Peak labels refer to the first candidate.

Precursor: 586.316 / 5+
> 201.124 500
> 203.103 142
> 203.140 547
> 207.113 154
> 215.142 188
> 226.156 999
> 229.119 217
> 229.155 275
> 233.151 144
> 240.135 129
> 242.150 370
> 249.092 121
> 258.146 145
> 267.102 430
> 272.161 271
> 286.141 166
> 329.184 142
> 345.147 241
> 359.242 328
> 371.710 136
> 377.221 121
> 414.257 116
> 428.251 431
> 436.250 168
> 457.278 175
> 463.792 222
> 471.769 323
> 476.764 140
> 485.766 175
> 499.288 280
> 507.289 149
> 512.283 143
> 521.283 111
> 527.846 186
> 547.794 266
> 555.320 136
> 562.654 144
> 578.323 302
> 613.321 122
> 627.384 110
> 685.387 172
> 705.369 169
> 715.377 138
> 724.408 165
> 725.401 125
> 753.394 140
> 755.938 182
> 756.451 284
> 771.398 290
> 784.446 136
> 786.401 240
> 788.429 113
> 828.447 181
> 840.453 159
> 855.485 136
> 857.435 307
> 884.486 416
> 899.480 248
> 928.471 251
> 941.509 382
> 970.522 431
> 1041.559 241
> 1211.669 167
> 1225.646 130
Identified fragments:
- 267.102: y2
- 428.251: b4
- 499.288: b5
- 627.384: b6
- 371.710: b7++
- 1211.669: b12
- 203.103: y2-CH4SO
- 249.092: y2-H2O
Match: GLKEAKDLVEGAPKPVKTGVAKEEADTM[Oxidation] (0.90)
Modifications: oxidation on M28
Calculated monoisotopic mass: 2926.5321 Da
Taxon: Nitrospira moscoviensis
Specificity: one end was not made by the enzyme
Order not fixed by the main ion series: G1-E4, L8-A12, P13-D26, T27-M28

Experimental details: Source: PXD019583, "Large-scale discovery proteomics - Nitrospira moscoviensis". Source species: Nitrospira moscoviensis. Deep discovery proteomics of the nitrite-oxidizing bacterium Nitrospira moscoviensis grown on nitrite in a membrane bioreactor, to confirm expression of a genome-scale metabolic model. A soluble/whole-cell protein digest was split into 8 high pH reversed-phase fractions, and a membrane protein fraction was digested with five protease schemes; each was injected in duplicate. The digestion used chymotrypsin. Spectrometer: Q Exactive.